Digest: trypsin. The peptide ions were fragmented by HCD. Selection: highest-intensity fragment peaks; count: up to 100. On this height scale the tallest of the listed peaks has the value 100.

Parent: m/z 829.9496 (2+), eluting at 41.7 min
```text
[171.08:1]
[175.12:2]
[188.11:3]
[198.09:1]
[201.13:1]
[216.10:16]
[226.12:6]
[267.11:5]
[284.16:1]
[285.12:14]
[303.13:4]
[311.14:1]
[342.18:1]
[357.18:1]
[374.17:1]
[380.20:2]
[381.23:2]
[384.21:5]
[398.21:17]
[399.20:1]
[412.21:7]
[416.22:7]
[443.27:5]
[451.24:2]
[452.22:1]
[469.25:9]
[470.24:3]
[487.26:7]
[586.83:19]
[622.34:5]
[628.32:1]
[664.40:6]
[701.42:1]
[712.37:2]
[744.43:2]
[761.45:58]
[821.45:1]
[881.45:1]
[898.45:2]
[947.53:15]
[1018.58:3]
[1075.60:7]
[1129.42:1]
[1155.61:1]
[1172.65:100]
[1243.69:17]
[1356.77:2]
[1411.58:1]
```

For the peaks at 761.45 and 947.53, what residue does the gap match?
The residue mass of tryptophan (W) is 186.08, which matches the gap of 186.08.

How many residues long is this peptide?
Number of residues: 16.

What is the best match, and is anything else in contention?
  NTSLAPGAWPPAHALR	confident, 99%

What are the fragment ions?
{"175.12": "y(1)", "188.11": "a(2)", "198.09": "b(2)-H2O", "201.13": "internal-SL", "216.10": "b(2)", "226.12": "internal-APG", "285.12": "b(3)-H2O", "303.13": "b(3)", "398.21": "b(4)-H2O", "412.21": "internal-PGAW", "416.22": "b(4)", "469.25": "b(5)-H2O", "487.26": "b(5)", "586.83": "y(11)++", "622.34": "y(12)++", "664.40": "y(6)", "712.37": "b(8)", "744.43": "y(7)-NH3", "761.45": "y(7)", "898.45": "b(9)", "947.53": "y(8)", "1018.58": "y(9)", "1075.60": "y(10)", "1155.61": "y(11)-NH3", "1172.65": "y(11)", "1243.69": "y(12)", "1356.77": "y(13)"}